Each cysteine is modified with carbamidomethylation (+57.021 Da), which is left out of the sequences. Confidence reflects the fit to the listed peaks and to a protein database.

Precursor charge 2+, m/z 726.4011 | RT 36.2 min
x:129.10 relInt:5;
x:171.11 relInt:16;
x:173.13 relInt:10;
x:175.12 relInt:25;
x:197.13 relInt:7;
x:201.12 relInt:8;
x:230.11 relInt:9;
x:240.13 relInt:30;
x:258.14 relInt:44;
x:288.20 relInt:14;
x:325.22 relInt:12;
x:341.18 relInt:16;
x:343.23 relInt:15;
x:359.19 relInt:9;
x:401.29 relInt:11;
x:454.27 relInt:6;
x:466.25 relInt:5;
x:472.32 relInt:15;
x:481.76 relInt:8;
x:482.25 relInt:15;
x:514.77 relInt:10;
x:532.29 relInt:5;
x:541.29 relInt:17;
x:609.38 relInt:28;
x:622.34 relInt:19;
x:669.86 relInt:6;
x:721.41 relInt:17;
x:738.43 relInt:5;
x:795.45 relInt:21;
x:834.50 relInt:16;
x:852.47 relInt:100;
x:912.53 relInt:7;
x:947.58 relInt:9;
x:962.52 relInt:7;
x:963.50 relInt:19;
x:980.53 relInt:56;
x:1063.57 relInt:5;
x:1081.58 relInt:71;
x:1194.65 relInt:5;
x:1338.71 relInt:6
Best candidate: LGSLTQGGEHAILR
ID confidence: 99%
Close rivals: none close
PTMs: none; Elemental formula: C62H106N20O20; Mass error: -1.1 ppm; Measured neutral mass: 1450.788 Da; Residues the ladder does not order: none
Peak annotations:
x:129.10 relInt:5 assignment:?;
x:171.11 relInt:16 assignment:b2;
x:173.13 relInt:10 assignment:int SL-CO;
x:175.12 relInt:25 assignment:y1;
x:197.13 relInt:7 assignment:?;
x:201.12 relInt:8 assignment:int SL;
x:230.11 relInt:9 assignment:int TQ;
x:240.13 relInt:30 assignment:b3-H2O;
x:258.14 relInt:44 assignment:b3;
x:288.20 relInt:14 assignment:y2;
x:325.22 relInt:12 assignment:?;
x:341.18 relInt:16 assignment:?;
x:343.23 relInt:15 assignment:?;
x:359.19 relInt:9 assignment:int GSLT;
x:401.29 relInt:11 assignment:y3;
x:454.27 relInt:6 assignment:b5-H2O;
x:466.25 relInt:5 assignment:?;
x:472.32 relInt:15 assignment:y4;
x:481.76 relInt:8 assignment:y9-H2O++;
x:482.25 relInt:15 assignment:y9-NH3++;
x:514.77 relInt:10 assignment:?;
x:532.29 relInt:5 assignment:y10-H2O++;
x:541.29 relInt:17 assignment:y10++;
x:609.38 relInt:28 assignment:y5;
x:622.34 relInt:19 assignment:?;
x:669.86 relInt:6 assignment:y13++;
x:721.41 relInt:17 assignment:?;
x:738.43 relInt:5 assignment:y6;
x:795.45 relInt:21 assignment:y7;
x:834.50 relInt:16 assignment:?;
x:852.47 relInt:100 assignment:y8;
x:912.53 relInt:7 assignment:?;
x:947.58 relInt:9 assignment:?;
x:962.52 relInt:7 assignment:y9-H2O;
x:963.50 relInt:19 assignment:y9-NH3;
x:980.53 relInt:56 assignment:y9;
x:1063.57 relInt:5 assignment:y10-H2O;
x:1081.58 relInt:71 assignment:y10;
x:1194.65 relInt:5 assignment:y11;
x:1338.71 relInt:6 assignment:y13

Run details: The sample was sourced from Homo sapiens. Sample conditions: clinical group: histologically normal; time: adult; material: CD4+ T cells; extract: basic reversed-phase peptide fractionation; method: basic reversed-phase fractionation, LTQ Orbitrap Elite; fraction: 23. Enzyme used for proteolysis: trypsin. Frag. method: HCD.